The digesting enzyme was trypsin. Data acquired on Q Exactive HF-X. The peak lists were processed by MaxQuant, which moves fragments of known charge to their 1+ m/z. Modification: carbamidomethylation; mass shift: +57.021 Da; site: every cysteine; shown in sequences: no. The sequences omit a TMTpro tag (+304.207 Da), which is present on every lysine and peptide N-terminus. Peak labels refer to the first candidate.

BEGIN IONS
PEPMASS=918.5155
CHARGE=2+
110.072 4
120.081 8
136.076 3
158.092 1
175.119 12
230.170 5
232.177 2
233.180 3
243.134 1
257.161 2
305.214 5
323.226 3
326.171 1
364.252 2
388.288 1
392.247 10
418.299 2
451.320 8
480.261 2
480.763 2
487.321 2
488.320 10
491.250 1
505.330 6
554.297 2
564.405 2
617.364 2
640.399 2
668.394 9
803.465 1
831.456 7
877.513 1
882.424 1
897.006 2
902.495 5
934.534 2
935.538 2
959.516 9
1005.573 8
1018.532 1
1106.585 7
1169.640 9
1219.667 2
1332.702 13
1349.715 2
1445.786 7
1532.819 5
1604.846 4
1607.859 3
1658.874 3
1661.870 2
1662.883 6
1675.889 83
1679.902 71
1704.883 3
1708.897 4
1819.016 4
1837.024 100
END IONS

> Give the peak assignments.
y1 175.119 | y4 488.320 | y5 617.364 | y7 877.513 | y8 934.534 | y9 1005.573 | b1 392.247 | b2 505.330 | b3 668.394 | b4 831.456 | b5 902.495 | b6 959.516 | b7 1106.585 | b8 1219.667 | y1-NH3 158.092 | y2-NH3 257.161 | b2-H2O 487.321 | a1 364.252 | a3 640.399 | a4 803.465 | int FLET 491.250 | Imm-F 120.081 | Imm-Y 136.076 | intact tag 305.214 | y8 13C 935.538

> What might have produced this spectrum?
- SLYYAGFLETLVR [0.99]

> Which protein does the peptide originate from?
Eukaryotic translation initiation factor 3 subunit J (EIF3J, A0A9F2RDW2), residues 137 to 149.

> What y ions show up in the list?
y1, y4, y5, y7, y8 and y9.

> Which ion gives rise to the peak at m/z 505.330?
At m/z 505.330: b2, corresponding to the first 2 residues (SL), charge 1+.

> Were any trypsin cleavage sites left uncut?
Count: 0.